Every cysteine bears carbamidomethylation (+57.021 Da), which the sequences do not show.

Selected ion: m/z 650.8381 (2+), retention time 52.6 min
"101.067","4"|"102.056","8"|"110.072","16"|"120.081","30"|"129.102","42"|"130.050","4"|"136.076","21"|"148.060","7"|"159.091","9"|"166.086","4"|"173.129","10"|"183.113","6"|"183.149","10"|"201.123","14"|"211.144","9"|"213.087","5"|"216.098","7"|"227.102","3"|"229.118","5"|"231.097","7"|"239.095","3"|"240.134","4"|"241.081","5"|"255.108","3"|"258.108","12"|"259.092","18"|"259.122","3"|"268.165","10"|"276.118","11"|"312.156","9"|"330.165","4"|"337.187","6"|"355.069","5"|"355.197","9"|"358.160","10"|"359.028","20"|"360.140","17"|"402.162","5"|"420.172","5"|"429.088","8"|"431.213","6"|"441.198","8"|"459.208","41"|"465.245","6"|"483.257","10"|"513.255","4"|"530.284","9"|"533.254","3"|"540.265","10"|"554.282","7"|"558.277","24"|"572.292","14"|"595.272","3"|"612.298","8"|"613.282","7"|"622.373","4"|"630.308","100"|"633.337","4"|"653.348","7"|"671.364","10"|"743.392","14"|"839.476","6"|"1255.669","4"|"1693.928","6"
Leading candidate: VTEEVIPLGSQE (secure)
Modified residues: none; Error: +4.5 ppm; Backbone bonds with an ion: 9 of 11; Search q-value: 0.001; Protein match: Eukaryotic translation initiation factor 3 subunit B (Eif3b, Q8JZQ9); Protein positions: 792-803
Fragment matches:
102.056 → imm E
130.050 → y1-H2O
148.060 → y1
173.129 → a2
183.113 → b2-H2O
183.149 → int(IP-CO)
201.123 → b2
211.144 → int(IP)
213.087 → int(TE-H2O)
216.098 → int(SQ)
229.118 → int(EV)
231.097 → int(TE)
258.108 → y2-H2O
259.092 → y2-NH3
268.165 → int(PLG)
276.118 → y2
312.156 → b3-H2O
330.165 → b3
355.197 → int(PLGS)
358.160 → int(EEV)
360.140 → int(TEE)
402.162 → y4-H2O
420.172 → y4
431.213 → a4
441.198 → b4-H2O
459.208 → b4
483.257 → int(PLGSQ)
530.284 → a5
533.254 → y5
540.265 → b5-H2O
558.277 → b5
612.298 → y6-H2O
613.282 → y6-NH3
630.308 → y6
653.348 → b6-H2O
671.364 → b6
743.392 → y7

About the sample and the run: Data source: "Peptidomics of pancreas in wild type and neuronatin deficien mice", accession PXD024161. The sample originates from Mus musculus. Recorded for this sample: material: pancreas; extract: peptides, guanidine HCl extraction and solid phase extraction, reduced and alkylated. The workflow contained no protease digestion step. Note that the instrument was Q Exactive.